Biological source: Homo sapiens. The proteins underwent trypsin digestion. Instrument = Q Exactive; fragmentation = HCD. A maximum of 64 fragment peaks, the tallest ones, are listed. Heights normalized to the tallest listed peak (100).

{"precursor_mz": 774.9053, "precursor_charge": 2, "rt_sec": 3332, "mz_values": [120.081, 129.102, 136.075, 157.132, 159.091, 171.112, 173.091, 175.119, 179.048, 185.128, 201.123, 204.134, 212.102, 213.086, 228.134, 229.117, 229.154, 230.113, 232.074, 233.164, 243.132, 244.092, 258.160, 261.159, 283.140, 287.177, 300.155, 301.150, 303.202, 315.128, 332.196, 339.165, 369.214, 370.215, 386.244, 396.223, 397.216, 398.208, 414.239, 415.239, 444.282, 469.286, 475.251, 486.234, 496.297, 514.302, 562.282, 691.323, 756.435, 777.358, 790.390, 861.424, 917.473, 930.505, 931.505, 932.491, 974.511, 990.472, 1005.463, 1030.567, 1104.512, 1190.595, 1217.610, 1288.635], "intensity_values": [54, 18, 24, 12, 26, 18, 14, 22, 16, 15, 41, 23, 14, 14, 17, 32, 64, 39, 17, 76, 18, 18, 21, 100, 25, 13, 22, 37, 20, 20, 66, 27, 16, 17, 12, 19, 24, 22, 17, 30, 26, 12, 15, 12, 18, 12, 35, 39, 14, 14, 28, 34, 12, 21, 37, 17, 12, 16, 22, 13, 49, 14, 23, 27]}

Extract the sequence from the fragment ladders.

Converting the precursor at m/z 774.9053 (2+) to neutral mass gives 1547.796 Da.

From a start of water plus a proton (19.018), the y ions read from the C-terminal end:
y2 204.134: +185.116 = a mass that would fit G + K
y3 303.202: +99.068 = V
y5 475.251: +172.049 = a mass that would fit D + G
y6 562.282: +87.031 = S
y7 691.323: +129.041 = E
y8 790.390: +99.067 = V
y9 861.424: +71.034 = A
y10 990.472: +129.048 = E
y11 1104.512: +114.040 = N
y12 1217.610: +113.098 = L/I
y13 1288.635: +71.025 = A
Spacing between the final y ion and MH+: 260.17 = a mass that would fit F + L/I

b series, reading in from the N-terminus, initial value a proton (1.007):
b2 261.159: +260.152 = a mass that would fit F + L/I
b3 332.196: +71.037 = A

That gives <260.152>ALNEAVES<172.049>V<185.116>; these steps do not settle the rest. Each L may be isoleucine.

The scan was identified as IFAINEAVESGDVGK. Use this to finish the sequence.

IF weighs 260.152, for the gap of 260.152.
GD weighs 172.048, for the gap of 172.049.
GK weighs 185.116, for the gap of 185.116.
Total: 1547.783 Da calculated, 1547.796 Da from the precursor.

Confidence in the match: 90%
Matched peaks:
  120.08 imm(F)
  129.10 y1-H2O
  204.13 y2
  233.16 a2
  261.16 b2
  300.16 int. EAV
  303.20 y3
  315.13 int. NEA
  332.20 b3
  475.25 y5
  562.28 y6
  691.32 y7
  790.39 y8
  861.42 y9
  990.47 y10
  1104.51 y11
  1217.61 y12
  1288.64 y13